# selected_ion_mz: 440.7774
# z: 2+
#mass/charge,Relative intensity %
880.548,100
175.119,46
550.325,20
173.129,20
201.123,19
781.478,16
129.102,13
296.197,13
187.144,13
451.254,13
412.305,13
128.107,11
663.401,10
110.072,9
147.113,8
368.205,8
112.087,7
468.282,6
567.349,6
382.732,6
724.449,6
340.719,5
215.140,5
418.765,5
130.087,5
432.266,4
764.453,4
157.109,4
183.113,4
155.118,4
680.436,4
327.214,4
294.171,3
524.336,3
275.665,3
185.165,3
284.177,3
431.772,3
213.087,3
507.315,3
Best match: VTIVHRR
Conf.: confident
Close rivals: none found
Mods: none | Chemical formula: C38H69N15O9 | Calculated mass: 879.5403 Da | Protein match: Thioredoxin reductase (trxB, P80880) | Measured neutral mass: 879.540 Da
Peak assignments:
Imm-H	110.072
Imm-R-NH3	112.087
y1-H2O	157.109
a2	173.129
y1	175.119
b2-H2O	183.113
TI-CO internal	187.144
b2	201.123
TI internal	215.140
y4-NH3²⁺	275.665
y4²⁺	284.177
b3-H2O	296.197
y5²⁺	340.719
y6-NH3²⁺	382.732
parent-H2O²⁺	431.772
parent-NH3²⁺	432.266
y3-NH3	451.254
y3	468.282
y4	567.349
y5-NH3	663.401
y5	680.436
y6-NH3	764.453
y6	781.478
parent	880.548

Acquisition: Taxon: Bacillus subtilis subsp. subtilis str. 168. Sample details: strain: 168. Digestion of the proteins employed trypsin. The mass spectrometer was Q Exactive.